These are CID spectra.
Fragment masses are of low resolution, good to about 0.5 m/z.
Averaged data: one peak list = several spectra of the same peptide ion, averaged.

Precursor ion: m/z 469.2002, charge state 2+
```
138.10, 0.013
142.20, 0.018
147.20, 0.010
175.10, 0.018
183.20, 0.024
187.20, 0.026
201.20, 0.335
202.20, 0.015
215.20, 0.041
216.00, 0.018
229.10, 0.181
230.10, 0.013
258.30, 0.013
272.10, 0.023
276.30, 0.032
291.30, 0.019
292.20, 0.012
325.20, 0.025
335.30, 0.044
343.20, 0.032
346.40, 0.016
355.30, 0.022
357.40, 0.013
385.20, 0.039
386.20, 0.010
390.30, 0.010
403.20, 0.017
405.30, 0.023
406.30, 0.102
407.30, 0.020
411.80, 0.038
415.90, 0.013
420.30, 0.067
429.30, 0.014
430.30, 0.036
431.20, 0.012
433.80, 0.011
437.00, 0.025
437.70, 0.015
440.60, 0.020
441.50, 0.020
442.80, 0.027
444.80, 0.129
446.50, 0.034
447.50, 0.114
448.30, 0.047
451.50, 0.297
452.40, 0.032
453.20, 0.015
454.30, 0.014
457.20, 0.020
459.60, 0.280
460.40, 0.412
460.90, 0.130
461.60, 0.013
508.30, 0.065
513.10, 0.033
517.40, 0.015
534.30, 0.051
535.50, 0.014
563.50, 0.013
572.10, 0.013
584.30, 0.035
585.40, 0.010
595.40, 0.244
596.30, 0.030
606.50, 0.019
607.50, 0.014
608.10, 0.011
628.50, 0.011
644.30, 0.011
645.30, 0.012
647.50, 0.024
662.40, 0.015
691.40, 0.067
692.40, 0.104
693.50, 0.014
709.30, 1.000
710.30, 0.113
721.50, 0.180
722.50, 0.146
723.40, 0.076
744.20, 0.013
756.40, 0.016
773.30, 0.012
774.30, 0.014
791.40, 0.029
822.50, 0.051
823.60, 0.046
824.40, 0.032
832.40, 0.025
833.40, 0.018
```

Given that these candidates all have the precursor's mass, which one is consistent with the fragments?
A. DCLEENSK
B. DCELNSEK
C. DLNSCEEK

C: DLNSCEEK.

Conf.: 0.99
Annotated peaks: a2 at 201.20; b2 at 229.10; y2 at 276.30; b3-18 at 325.20; b3 at 343.20; y6(2+) at 355.30; y3 at 405.30; y7(2+) at 411.80; b4 at 430.30; b4 isotope at 431.20; p-18(2+) at 460.40; y4 at 508.30; y5 at 595.40; y5 isotope at 596.30; y6-18 at 691.40; y6-17 at 692.40; y6-17 isotope at 693.50; y6 at 709.30; y6 isotope at 710.30; b7 at 791.40; y7 at 822.50